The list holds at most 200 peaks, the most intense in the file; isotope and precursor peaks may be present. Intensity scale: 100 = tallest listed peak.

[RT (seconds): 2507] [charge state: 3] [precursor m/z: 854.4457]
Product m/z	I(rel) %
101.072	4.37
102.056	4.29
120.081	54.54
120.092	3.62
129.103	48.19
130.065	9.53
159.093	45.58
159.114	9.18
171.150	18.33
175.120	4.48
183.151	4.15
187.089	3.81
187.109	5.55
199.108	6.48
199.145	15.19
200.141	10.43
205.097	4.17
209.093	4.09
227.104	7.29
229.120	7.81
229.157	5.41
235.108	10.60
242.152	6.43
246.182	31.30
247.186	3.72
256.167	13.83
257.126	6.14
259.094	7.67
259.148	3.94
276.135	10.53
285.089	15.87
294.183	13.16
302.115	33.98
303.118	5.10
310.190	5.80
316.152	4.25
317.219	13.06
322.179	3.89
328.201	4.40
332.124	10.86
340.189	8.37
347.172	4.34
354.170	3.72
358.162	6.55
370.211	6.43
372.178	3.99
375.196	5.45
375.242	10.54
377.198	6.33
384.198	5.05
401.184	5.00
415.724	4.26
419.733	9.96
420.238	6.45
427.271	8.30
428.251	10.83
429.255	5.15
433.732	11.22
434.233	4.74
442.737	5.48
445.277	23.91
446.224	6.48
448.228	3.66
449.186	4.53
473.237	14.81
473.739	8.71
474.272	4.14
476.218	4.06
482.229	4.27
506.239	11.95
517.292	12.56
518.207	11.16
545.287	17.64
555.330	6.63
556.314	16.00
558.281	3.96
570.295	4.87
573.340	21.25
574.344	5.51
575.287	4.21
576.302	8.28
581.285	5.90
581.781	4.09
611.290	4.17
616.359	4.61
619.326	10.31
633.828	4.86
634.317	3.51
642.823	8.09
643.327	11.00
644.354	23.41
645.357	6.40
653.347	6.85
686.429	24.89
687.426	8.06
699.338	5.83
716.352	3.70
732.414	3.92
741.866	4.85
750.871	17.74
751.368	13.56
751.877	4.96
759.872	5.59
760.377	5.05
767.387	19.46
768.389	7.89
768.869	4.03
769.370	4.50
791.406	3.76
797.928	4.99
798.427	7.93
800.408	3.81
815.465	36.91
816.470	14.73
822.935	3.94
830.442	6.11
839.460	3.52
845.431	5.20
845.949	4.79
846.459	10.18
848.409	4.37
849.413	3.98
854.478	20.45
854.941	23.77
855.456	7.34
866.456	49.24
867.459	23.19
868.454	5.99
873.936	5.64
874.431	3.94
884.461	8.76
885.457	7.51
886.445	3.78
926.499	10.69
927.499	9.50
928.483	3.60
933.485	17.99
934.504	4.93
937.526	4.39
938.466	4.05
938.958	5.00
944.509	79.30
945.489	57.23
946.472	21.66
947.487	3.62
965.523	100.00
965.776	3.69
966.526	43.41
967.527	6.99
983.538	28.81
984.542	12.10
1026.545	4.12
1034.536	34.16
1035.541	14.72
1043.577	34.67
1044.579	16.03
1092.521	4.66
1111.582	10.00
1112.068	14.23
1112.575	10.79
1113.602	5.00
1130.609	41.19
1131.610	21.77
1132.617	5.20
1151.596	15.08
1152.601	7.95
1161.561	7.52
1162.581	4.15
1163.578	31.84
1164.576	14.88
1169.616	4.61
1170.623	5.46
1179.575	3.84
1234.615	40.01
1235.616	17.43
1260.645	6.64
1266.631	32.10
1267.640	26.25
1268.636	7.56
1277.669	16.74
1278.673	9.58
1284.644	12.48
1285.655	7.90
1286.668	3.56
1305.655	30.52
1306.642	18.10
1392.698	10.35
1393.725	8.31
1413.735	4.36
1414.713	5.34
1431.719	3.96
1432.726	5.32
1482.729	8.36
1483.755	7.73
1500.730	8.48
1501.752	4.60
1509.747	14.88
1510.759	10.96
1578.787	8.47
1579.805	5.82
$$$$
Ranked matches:
1. EPLPPHNVVWDFSVEELQQAKV (confident)
Modifications: none | Molecular formula: C118H177N29O35 | Monoisotopic mass: 2560.2962 Da | Bonds covered: 15 of 21 | Organism: Nitratidesulfovibrio vulgaris
Peak identities: Imm-Q 101.07 | a(1) 102.06 | Imm-F 120.08 | Imm-W 159.09 | y(3)²⁺ 159.11 | internal-VV-CO 171.15 | internal-SV 187.11 | a(2) 199.11 | internal-VV 199.15 | internal-AK 200.14 | b(2)-H2O 209.09 | b(2) 227.10 | internal-VE 229.12 | y(2)-NH3 229.16 | internal-FS 235.11 | internal-LQ 242.15 | y(2) 246.18 | y(2) iso1 247.19 | internal-QQ 257.13 | internal-EE 259.09 | internal-WD 302.12 | internal-WD iso1 303.12 | internal-SVE 316.15 | y(3) 317.22 | b(3)-H2O 322.18 | internal-QAK 328.20 | b(3) 340.19 | internal-EEL-H2O 354.17 | internal-VEE 358.16 | internal-LQQ 370.21 | internal-EEL 372.18 | b(7)-H2O²⁺ 384.20 | internal-VWD 401.18 | y(4)-H2O 427.27 | y(4)-NH3 428.25 | y(4)-NH3 iso1 429.26 | b(8)-H2O²⁺ 433.73 | b(8)-H2O²⁺ iso1 434.23 | b(8)²⁺ 442.74 | y(4) 445.28 | internal-WDF 449.19 | internal-PPHNV 545.29 | y(5)-NH3 556.31 | y(5) 573.34 | y(5) iso1 574.34 | b(10)-H2O²⁺ 576.30 | b(11)-H2O²⁺ 633.83 | b(11)-NH3²⁺ 634.32 | b(11)²⁺ 642.82 | b(11)²⁺ iso1 643.33 | internal-PPHNVV 644.35 | internal-PPHNVV iso1 645.36 | b(6)-H2O 653.35 | y(6) 686.43 | b(12)²⁺ 716.35 | b(13)-H2O²⁺ 750.87 | b(13)-H2O²⁺ iso1 751.37 | b(13)²⁺ 759.87 | b(13)²⁺ iso1 760.38 | b(7)-H2O 767.39 | b(7)-H2O iso1 768.39 | y(7)-NH3 798.43 | b(14)-H2O²⁺ 800.41 | y(7) 815.47 | y(7) iso1 816.47 | b(8)-H2O 866.46 | b(8)-H2O iso1 867.46 | b(15)²⁺ 873.94 | b(15)²⁺ iso1 874.43 | b(8) 884.46 | b(8) iso1 885.46 | y(8)-H2O 926.50 | y(8)-H2O iso1 927.50 | b(16)²⁺ 938.47 | y(8) 944.51 | b(9)-H2O 965.52 | b(9)-H2O iso1 966.53 | b(9)-H2O iso2 967.53 | b(9) 983.54 | b(9) iso1 984.54 | y(9)-NH3 1026.55 | y(9) 1043.58 | y(9) iso1 1044.58 | y(19)²⁺ 1111.58 | y(10)-NH3 1113.60 | y(10) 1130.61 | y(10) iso1 1131.61 | y(10) iso2 1132.62 | b(10)-H2O 1151.60 | b(10)-H2O iso1 1152.60 | b(10) 1169.62 | b(10) iso1 1170.62 | y(11)-NH3 1260.65 | b(11)-H2O 1266.63 | b(11)-H2O iso1 1267.64 | b(11)-H2O iso2 1268.64 | y(11) 1277.67 | y(11) iso1 1278.67 | b(11) 1284.64 | b(11) iso1 1285.66 | b(11) iso2 1286.67 | y(12) 1392.70 | b(12) 1431.72 | b(12) iso1 1432.73 | b(13)-H2O 1500.73 | y(13) 1578.79

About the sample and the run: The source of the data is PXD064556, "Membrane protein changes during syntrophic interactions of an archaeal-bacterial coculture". The study's record names Nitratidesulfovibrio vulgaris str. Hildenborough and Methanococcus maripaludis S2. Conditions of this sample: material: whole cells; medium: CCMA medium, anaerobic, 37 °C; time: stationary phase. Protease for the digest: trypsin. Peptides were fragmented with HCD and the spectra were recorded on Orbitrap Exploris 480.